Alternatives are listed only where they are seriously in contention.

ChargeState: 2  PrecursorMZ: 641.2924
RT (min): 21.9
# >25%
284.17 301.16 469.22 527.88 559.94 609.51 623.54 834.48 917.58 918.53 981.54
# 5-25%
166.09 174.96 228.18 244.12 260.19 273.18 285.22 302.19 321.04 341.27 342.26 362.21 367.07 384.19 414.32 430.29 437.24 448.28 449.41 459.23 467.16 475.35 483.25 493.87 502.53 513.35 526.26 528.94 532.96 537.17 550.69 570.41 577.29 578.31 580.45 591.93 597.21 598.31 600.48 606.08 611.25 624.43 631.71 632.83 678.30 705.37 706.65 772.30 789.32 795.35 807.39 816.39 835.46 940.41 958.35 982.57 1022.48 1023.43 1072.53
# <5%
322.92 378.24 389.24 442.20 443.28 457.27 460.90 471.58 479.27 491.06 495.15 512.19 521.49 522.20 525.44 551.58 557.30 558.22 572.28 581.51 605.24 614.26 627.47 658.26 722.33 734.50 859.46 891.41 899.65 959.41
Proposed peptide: YHM[Oxidation]ETESQLK - 99%
Mods: oxidation on M3; Molecular formula: C54H84N14O20S; Theoretical neutral mass: 1280.5707 Da; Matched intensity: 33%; Bond coverage: 7 of 9; Precursor neutral mass: 1280.570 Da; Order not shown by the fragments: S7-Q8, L9-K10
Interpreted peaks: 260.19 y2, 273.18 a2, 301.16 b2, 430.29 b3-H2O, 448.28 b3, 475.35 y4, 559.94 y9^2, 577.29 b4, 678.30 b5, 705.37 y6, 789.32 b6-H2O, 807.39 b6, 834.48 y7, 835.46 y7 iso1, 981.54 y8, 982.57 y8 iso1, 1022.48 b8, 1023.43 b8 iso1

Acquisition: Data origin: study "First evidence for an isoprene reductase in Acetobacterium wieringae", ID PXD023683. Protease for the digest: trypsin. Instrument: Orbitrap Fusion Lumos; fragmentation: HCD. The fragment scans are low resolution (about ±0.5 m/z).